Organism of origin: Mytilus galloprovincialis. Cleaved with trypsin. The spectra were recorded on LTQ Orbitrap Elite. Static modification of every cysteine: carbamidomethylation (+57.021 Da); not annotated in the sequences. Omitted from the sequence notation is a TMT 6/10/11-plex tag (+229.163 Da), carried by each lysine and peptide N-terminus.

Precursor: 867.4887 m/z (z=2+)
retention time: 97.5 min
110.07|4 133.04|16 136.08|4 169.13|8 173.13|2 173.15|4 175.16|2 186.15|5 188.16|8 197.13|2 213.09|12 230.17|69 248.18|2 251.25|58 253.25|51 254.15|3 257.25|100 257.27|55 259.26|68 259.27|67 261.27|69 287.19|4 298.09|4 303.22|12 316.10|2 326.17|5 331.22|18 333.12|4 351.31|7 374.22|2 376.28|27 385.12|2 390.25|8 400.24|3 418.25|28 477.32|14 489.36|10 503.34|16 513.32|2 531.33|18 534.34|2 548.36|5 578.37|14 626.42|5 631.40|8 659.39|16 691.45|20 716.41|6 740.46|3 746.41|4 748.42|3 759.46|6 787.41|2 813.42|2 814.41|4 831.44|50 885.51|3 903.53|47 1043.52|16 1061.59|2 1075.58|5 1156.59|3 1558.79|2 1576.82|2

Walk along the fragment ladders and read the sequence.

With a charge of 2+, the precursor at m/z 867.4887 amounts to 1732.963 Da as a neutral molecule.

y ions read from the C-terminal end; the starting point is water plus a proton (19.018):
y1 376.28: +357.26 = K(+229.16)
y2 477.32: +101.04 = T
y3 578.37: +101.05 = T
y4 691.45: +113.08 = L/I
y6 903.53: +212.08 = a gap that fits D + P (order open)
y8 1075.58: +172.05 = a gap that fits D + G (order open)
Delta mass, final y ion to intact peptide (MH+): 658.39 = an unresolved gap

For the b series, read from the N-terminus and start from a proton (1.007):
b1 331.22: +330.21 = T with the terminal +229.16
b2 418.25: +87.03 = S
b3 531.33: +113.08 = L/I
b4 659.39: +128.06 = Q
b5 716.41: +57.02 = G
b6 831.44: +115.03 = D
b8 1043.52: +212.08 = a gap that fits D + P (order open)

From these steps alone: TSLQGD<212.08>LTTK. L = Leu or Ile.

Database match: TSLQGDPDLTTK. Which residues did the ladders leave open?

212.08 Da is PD, whose residues add up to 212.080.
Whole peptide: calculated 1732.961 Da, measured 1732.963.

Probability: 99%
Peak labels:
cleaved tag	230.17
a1	303.22
int. PDL	326.17
b1	331.22
y1	376.28
a2	390.25
b2-H2O	400.24
b2	418.25
y2	477.32
a3	503.34
b3-H2O	513.32
b3	531.33
y3	578.37
a4	631.40
b4	659.39
y4	691.45
b5	716.41
b6-H2O	813.42
b6-NH3	814.41
b6	831.44
y6	903.53
b8	1043.52
y8	1075.58